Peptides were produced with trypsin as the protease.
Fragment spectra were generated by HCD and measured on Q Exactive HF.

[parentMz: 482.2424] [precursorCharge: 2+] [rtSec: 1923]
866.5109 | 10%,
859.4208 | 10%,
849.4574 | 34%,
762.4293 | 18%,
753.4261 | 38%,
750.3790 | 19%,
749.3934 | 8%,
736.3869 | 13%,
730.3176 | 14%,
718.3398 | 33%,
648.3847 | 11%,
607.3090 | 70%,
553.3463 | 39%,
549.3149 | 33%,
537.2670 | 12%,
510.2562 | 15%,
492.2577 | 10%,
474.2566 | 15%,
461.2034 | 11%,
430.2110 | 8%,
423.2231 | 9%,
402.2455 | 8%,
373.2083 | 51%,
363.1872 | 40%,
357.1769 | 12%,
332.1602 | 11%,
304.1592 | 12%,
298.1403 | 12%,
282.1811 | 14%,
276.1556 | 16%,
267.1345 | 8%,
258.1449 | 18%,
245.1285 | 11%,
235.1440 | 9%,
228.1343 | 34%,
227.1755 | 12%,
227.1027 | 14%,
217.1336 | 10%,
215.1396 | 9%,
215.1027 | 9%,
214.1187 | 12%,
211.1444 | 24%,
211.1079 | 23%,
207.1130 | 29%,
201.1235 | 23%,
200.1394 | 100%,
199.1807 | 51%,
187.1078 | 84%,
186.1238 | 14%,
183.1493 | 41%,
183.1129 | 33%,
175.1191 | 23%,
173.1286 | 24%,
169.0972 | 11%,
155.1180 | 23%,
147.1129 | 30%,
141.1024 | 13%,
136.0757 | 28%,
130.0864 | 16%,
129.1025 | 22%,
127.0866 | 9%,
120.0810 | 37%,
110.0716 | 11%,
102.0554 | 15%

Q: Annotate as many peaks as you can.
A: [(147.1129, "y1 +K"), (276.1556, "y2 +E"), (363.1872, "y3 +S"), (510.2562, "y4 +F"), (607.3090, "y5 +P"), (304.1592, "y5^2"), (228.1343, "b2 +NL"), (357.1769, "b3 +E"), (129.1025, "y1-H2O"), (130.0864, "y1-NH3"), (258.1449, "y2-H2O"), (718.3398, "y6-H2O"), (211.1079, "b2-NH3"), (200.1394, "a2"), (332.1602, "internal PFS"), (461.2034, "internal EPFS"), (102.0554, "immonium E"), (120.0810, "immonium F")]

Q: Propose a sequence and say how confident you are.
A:
1. NLEPFSEK [confident]

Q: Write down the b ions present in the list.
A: b2 and b3.

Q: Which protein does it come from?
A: Protein-glutamine gamma-glutamyltransferase 2 (TGM2, P21980), residues 533 to 540.

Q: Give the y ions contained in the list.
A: y1, y2, y3, y4 and y5.

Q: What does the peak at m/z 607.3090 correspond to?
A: At m/z 607.3090 the ion is y5, which denotes the last 5 residues (PFSEK), charge 1+.